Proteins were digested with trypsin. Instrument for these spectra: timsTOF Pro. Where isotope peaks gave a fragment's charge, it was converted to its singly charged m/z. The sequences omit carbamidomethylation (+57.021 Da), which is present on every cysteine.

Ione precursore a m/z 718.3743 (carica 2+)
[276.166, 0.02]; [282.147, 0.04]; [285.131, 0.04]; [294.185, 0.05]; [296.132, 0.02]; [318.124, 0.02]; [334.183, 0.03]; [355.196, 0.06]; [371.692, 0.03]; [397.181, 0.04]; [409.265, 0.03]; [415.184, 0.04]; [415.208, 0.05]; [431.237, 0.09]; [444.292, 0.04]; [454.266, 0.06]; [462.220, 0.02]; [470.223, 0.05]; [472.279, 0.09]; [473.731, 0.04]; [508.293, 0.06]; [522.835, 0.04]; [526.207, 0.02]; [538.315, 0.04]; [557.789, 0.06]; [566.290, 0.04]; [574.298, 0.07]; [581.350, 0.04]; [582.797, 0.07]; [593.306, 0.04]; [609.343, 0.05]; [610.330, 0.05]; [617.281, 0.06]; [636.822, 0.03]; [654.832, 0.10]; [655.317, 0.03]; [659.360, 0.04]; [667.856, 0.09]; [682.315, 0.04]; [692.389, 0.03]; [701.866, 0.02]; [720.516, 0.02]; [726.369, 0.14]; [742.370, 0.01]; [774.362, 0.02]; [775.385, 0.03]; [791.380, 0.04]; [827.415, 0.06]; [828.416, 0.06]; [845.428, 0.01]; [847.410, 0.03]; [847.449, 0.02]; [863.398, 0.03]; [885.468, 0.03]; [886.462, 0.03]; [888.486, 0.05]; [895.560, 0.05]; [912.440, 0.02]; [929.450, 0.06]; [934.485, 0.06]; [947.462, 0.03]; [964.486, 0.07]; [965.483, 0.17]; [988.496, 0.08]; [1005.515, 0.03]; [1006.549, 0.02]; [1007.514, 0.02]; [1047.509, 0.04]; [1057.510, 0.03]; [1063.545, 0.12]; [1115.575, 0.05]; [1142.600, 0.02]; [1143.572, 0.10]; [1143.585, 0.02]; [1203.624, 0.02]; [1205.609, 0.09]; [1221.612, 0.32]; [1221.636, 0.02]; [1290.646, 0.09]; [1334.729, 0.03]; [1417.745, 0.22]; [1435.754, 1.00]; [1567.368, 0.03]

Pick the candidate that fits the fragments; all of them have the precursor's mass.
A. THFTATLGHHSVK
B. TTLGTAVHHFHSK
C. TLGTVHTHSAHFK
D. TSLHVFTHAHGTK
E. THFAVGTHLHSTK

Answer: C
The b and y ion matches total 2 for A, 2 for B, 14 for C, 2 for D and 2 for E.

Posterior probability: 0.99
Matched peaks: y2 at 294.185, y3 at 431.237, y6 at 726.369, y7 at 827.415, y8 at 964.486, y9 at 1063.545, y10^2 at 582.797, y11 at 1221.612, y12^2 at 667.856, b5 at 472.279, b6 at 609.343, b8 at 847.449, b9 at 934.485, b10 at 1005.515, y8-17 at 947.462, y8-18^2 at 473.731, y11-18 at 1203.624, b4-18 at 355.196, b5-18 at 454.266, prec at 1435.754, internal-THSA at 397.181, y7 M+1 at 828.416